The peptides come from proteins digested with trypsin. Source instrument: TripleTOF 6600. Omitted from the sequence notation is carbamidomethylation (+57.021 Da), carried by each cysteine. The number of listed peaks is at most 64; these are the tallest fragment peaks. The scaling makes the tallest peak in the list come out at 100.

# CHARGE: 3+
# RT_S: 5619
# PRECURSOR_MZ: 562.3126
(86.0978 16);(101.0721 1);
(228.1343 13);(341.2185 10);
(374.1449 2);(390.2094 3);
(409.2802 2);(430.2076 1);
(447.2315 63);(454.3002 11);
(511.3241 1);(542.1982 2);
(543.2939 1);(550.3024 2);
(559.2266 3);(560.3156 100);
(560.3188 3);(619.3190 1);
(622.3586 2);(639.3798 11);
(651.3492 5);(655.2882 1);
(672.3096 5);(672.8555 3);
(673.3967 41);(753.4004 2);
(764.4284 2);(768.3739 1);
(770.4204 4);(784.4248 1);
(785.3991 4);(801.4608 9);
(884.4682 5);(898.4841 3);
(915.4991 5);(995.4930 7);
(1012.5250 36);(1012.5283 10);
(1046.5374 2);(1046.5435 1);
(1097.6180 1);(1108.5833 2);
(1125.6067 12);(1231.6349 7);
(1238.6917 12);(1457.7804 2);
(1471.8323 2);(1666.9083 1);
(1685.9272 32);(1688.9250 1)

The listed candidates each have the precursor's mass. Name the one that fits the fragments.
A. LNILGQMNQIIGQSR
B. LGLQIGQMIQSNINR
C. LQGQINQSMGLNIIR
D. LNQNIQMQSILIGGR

Pick A, LNILGQMNQIIGQSR.

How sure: high, 99%
Ions assigned: 390.2094 = y3 +QSR, 447.2315 = y4 +G, 560.3156 = y5 +I, 673.3967 = y6 +I, 801.4608 = y7 +Q, 915.4991 = y8 +N, 1046.5435 = y9 +M, 672.8555 = y12++ +LGQ, 1457.7804 = y13 +I, 228.1343 = b2 +LN, 341.2185 = b3 +I, 454.3002 = b4 +L, 511.3241 = b5 +G, 639.3798 = b6 +Q, 770.4204 = b7 +M, 884.4682 = b8 +N, 1012.5250 = b9 +Q, 1125.6067 = b10 +I, 1238.6917 = b11 +I, 430.2076 = y4-NH3, 543.2939 = y5-NH3, 784.4248 = y7-NH3, 622.3586 = b6-NH3, 753.4004 = b7-NH3, 995.4930 = b9-NH3, 1108.5833 = b10-NH3, 1097.6180 = a10, 86.0978 = L/I immonium, 101.0721 = Q immonium